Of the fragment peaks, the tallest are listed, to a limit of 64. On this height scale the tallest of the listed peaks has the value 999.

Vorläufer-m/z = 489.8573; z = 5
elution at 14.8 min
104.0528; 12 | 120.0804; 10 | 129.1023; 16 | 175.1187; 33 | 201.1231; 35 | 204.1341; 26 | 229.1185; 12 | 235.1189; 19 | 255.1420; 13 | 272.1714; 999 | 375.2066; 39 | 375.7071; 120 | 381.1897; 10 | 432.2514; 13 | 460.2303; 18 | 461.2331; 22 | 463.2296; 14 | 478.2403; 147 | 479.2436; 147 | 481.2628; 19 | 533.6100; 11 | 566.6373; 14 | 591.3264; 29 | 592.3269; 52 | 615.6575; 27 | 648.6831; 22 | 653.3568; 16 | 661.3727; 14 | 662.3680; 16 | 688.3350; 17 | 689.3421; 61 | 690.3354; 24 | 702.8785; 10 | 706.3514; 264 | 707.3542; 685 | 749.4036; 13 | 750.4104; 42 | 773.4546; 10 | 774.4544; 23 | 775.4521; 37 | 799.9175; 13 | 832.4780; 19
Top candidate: MAEAVVFVGHGKTDGSKEKGIER
Confidence in the match: 90%
Modified residues: none
Formula: C105H173N31O34S
Precursor error: +0.8 ppm
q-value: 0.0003
Protein: Inositol-1-monophosphatase (Amuc_1242, B2URI2)
Residues the ladder does not order: M1-V5, G9-H10, G11-E22
Matched peaks:
104.05,imm(M)
120.08,imm(F)
175.12,y(1)
533.61,y(15) 3+
566.64,y(16) 3+
615.66,y(17) 3+
648.68,y(18) 3+
702.88,y(13) 2+
799.92,y(15) 2+

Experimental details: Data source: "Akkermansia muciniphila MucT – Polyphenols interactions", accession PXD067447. Species: Akkermansia muciniphila ATCC BAA-835. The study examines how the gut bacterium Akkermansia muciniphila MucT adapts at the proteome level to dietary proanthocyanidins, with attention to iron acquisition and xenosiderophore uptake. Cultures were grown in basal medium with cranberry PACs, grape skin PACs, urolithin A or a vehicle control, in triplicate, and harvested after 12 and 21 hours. Recorded for this sample: strain: MucT (ATCC BAA-835); material: cells; medium: basal medium; treatment: vehicle control; time: 21 h. The protease here was trypsin. Acquisition: HCD on Orbitrap Exploris 480.